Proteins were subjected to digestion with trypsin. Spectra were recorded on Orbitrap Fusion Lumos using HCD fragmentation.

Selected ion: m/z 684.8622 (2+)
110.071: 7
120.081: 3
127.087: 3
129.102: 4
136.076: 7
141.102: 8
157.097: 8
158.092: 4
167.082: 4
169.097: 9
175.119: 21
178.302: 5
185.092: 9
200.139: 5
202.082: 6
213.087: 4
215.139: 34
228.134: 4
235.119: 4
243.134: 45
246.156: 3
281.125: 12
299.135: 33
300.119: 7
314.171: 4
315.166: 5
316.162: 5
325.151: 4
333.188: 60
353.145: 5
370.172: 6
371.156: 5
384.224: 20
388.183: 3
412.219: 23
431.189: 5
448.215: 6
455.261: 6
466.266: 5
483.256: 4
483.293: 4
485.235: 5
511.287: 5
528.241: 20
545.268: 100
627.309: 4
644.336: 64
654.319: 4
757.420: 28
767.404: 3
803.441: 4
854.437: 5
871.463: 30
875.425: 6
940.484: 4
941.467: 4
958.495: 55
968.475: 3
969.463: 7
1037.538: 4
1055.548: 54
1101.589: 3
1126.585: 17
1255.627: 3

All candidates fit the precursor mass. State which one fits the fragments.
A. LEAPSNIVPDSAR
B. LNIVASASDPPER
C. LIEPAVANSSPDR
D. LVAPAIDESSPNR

It is A, LEAPSNIVPDSAR. Match counts for b and y ions: 14 for A, 4 for B, 2 for C and 2 for D.

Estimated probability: 0.99
Explained peaks: 141.102 AP-CO internal, 157.097 PS-CO internal, 158.092 y1-NH3, 167.082 PS-H2O internal, 169.097 AP internal, 175.119 y1, 185.092 PS internal, 200.139 NI-CO internal, 202.082 SN internal, 213.087 PD internal, 215.139 a2, 228.134 NI internal, 243.134 b2, 246.156 y2, 281.125 PSN-H2O internal, 299.135 PSN internal, 300.119 PDS internal, 314.171 b3, 315.166 SNI internal, 316.162 y3-NH3, 333.188 y3, 370.172 APSN internal, 371.156 PDSA internal, 412.219 PSNI internal, 431.189 y4-NH3, 448.215 y4, 511.287 PSNIV internal, 528.241 y5-NH3, 545.268 y5, 627.309 y6-NH3, 644.336 y6, 757.420 y7, 854.437 y8-NH3, 871.463 y8, 940.484 y9-H2O, 941.467 y9-NH3, 958.495 y9, 1037.538 y10-H2O, 1055.548 y10, 1126.585 y11, 1255.627 y12